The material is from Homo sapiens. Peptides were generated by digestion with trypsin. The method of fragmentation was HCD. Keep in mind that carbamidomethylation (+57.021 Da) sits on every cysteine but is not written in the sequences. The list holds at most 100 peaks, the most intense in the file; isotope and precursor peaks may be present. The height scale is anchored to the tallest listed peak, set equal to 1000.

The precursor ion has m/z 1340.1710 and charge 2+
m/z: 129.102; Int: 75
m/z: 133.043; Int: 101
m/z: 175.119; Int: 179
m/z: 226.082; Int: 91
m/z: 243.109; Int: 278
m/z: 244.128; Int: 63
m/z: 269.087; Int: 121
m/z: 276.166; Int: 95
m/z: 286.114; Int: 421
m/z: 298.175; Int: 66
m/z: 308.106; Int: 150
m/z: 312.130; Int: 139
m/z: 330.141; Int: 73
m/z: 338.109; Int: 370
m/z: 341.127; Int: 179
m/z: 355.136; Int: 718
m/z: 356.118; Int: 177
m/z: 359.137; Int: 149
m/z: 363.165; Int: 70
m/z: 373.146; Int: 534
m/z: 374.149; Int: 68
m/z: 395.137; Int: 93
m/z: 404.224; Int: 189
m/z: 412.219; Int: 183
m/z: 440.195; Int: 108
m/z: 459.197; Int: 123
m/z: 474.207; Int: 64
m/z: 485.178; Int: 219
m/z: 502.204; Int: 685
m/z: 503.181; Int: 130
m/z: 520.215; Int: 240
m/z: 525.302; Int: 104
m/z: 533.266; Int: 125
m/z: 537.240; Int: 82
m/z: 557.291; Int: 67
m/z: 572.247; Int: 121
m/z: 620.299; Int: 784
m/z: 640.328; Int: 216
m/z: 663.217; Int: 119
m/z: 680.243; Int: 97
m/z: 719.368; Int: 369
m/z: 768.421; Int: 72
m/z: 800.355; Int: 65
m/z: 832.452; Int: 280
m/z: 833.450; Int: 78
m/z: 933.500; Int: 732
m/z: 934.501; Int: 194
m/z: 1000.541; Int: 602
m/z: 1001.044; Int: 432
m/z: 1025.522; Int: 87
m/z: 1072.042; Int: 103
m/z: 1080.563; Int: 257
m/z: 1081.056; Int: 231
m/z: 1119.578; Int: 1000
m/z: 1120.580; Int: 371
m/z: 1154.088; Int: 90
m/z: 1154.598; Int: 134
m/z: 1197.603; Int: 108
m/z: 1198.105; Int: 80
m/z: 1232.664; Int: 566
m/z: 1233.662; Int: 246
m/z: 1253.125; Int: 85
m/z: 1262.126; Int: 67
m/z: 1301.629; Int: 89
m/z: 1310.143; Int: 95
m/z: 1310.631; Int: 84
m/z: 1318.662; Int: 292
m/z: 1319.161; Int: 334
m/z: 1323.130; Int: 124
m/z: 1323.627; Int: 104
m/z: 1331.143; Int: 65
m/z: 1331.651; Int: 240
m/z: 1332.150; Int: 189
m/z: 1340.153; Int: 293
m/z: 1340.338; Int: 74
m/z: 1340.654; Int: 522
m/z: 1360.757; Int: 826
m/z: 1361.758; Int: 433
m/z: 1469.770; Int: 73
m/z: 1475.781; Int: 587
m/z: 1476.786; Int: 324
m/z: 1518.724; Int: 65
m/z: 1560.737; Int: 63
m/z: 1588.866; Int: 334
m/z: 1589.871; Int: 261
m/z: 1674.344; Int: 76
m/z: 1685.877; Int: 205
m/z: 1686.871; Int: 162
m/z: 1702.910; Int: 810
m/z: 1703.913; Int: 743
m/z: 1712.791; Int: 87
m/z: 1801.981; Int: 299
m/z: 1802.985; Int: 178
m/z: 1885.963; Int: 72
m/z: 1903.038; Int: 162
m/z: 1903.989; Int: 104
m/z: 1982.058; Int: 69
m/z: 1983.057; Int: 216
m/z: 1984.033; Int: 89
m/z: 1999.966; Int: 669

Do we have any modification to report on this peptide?
Yes, the following: carbamylation on the N-terminus.

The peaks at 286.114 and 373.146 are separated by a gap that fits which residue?
Between the peaks lies a gap of 87.032, matching serine (S), for which the residue mass is 87.032.

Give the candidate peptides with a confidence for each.
(+43.01)-NQSFCPTVNLDKLWTLVSEQTR
Confidence: highly likely
Also possible: none

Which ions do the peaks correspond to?
y1 +R = 175.119, y2 +T = 276.166, y3 +Q = 404.224, y4 +E = 533.266, y5 +S = 620.299, y6 +V = 719.368, y7 +L = 832.452, y8 +T = 933.500, y9 +W = 1119.578, y10 +L = 1232.664, y11 +K = 1360.757, y12 +D = 1475.781, y13 +L = 1588.866, y14 +N = 1702.910, y15 +V = 1801.981, y16 +T = 1903.038, y17(2+) +P = 1000.541, y18(2+) +C = 1080.563, y19(2+) +F = 1154.088, y20(2+) +S = 1197.603, b2 +(+43.01)-NQ = 286.114, b3 +S = 373.146, b4 +F = 520.215, b5 +C = 680.243, b13 = 1560.737, y14-NH3 = 1685.877, y17-H2O = 1982.058, y17-NH3 = 1983.057, y18-NH3(2+) = 1072.042, b2-NH3 = 269.087, b3-H2O = 355.136, b3-NH3 = 356.118, b4-H2O = 502.204, b5-NH3 = 663.217, precursor-NH3(2+) = 1331.651, precursor(2+) = 1340.153, int. DK = 244.128, int. PTV = 298.175, int. FC = 308.106, int. CPT-H2O = 341.127, int. CPT = 359.137, int. QSF = 363.165, int. SFC = 395.137, int. PTVN = 412.219, int. PTVNL = 525.302, int. PTVNLD = 640.328, Imm-C(cam) = 133.043, b3 iso1 = 374.149, y7 iso1 = 833.450, y8 iso1 = 934.501, y17(2+) iso1 = 1001.044, y18(2+) iso1 = 1081.056, y9 iso1 = 1120.580, y19(2+) iso1 = 1154.598, y20(2+) iso1 = 1198.105, y10 iso1 = 1233.662, precursor-NH3(2+) iso1 = 1332.150, precursor(2+) iso1 = 1340.654, y11 iso1 = 1361.758, y12 iso1 = 1476.786, y13 iso1 = 1589.871, y14-NH3 iso1 = 1686.871, y14 iso1 = 1703.913, y15 iso1 = 1802.985

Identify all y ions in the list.
y1, y2, y3, y4, y5, y6, y7, y8, y9, y10, y11, y12, y13, y14, y15, y16, y17, y18, y19 and y20.

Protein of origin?
Large ribosomal subunit protein uL15 (RPL27A, P46776), residues 66 to 87.

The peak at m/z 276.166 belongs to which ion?
m/z 276.166 corresponds to y2, i.e. the last 2 residues (TR), charge 1+.